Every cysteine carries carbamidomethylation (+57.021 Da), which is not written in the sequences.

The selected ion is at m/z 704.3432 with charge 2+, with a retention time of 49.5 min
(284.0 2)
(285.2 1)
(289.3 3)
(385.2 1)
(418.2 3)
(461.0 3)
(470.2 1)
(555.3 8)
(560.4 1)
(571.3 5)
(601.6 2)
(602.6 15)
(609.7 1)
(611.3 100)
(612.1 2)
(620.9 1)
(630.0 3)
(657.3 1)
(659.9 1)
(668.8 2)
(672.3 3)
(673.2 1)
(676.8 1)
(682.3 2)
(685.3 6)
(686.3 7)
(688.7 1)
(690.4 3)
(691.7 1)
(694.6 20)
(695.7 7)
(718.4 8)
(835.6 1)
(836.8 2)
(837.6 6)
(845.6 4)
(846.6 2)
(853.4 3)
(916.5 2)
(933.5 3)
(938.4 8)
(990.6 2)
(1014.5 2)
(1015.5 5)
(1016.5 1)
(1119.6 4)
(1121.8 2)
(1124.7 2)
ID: ADPWTLYHENR[Label:13C(6)]
Reliability: 0.98
Could also be: none
Modifications: a heavy SILAC label on R11 | Chemical formula: C57[13C]6H88N18O19 | Theoretical neutral mass: 1406.6674 Da | Mass error: +3.1 ppm | Explained intensity: 51% | Cleavages seen: 4 of 10 | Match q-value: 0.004 | Measured neutral mass: 1406.672 Da | Order taken from the database: P3-W4, L6-R11
Fragment annotation: y9^2 at 611.3; y9-H2O^2 at 602.6; y7 at 938.4; y6 at 837.6; b5 at 571.3; y10^2 at 668.8

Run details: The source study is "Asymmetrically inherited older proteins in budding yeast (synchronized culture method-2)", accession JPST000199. Organism of origin: Saccharomyces cerevisiae. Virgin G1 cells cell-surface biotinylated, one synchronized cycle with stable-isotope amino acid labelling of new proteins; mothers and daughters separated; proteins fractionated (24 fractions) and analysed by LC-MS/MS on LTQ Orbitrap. Conditions of this sample: run type: fraction series; material: daughter cells; time: one synchronized cell cycle from virgin G1 cells; fraction: 9. The digesting enzyme was trypsin. The experiment used LTQ Orbitrap as its mass spectrometer. MS2 resolution: low (0.5 m/z tolerance).